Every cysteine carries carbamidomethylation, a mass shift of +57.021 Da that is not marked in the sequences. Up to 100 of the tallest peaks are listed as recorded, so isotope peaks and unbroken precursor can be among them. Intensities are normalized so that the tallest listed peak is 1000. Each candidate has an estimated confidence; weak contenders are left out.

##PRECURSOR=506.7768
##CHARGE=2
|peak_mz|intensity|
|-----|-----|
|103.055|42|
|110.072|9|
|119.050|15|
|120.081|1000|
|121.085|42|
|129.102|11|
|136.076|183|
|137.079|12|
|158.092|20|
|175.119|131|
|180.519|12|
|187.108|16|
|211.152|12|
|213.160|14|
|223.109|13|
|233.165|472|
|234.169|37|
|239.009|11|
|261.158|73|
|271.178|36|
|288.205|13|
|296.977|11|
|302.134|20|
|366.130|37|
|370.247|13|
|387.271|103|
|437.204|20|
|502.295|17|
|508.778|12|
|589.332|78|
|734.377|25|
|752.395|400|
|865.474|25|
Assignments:
  120.08 immonium F
  121.09 immonium F iso1
  136.08 immonium Y
  137.08 immonium Y iso1
  158.09 y1-NH3
  175.12 y1
  213.16 internal-VL
  233.17 a2
  234.17 a2 iso1
  261.16 b2
  271.18 y2-NH3
  288.21 y2
  302.13 internal-SDV
  366.13 internal-YSD
  370.25 y3-NH3
  387.27 y3
  502.30 y4
  589.33 y5
  734.38 y6-H2O
  752.40 y6
  865.47 y7
Match: FIYSDVLR, probability 99%
Explained intensity: 94%
Cleavages seen: 7 of 7
Organism: Cupriavidus necator
Neutral mass: 1011.539 Da
Residues whose order the peaks leave open: none

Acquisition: Taxonomy: Cupriavidus necator H16. Biotinylated promoter DNA on streptavidin magnetic beads pulled down proteins from French-press lysates. Eluates were separated by SDS-PAGE, then in-gel reduced, alkylated and trypsin-digested, and desalted on C18 StageTips. Analysis used a 50 cm C18 nanoLC column on a Q Exactive HF, DDA top10 HCD. Sample conditions: strain: Re2058/pCB113 (derived from H16); material: promoter pull-down eluate from crude protein extract; medium: mineral salts medium with canola oil and urea; treatment: promoter DNA pull-down. Proteins were proteolysed with trypsin. The experiment used Q Exactive HF as its mass spectrometer. Charge deconvolution was applied to those fragments whose charge was readable.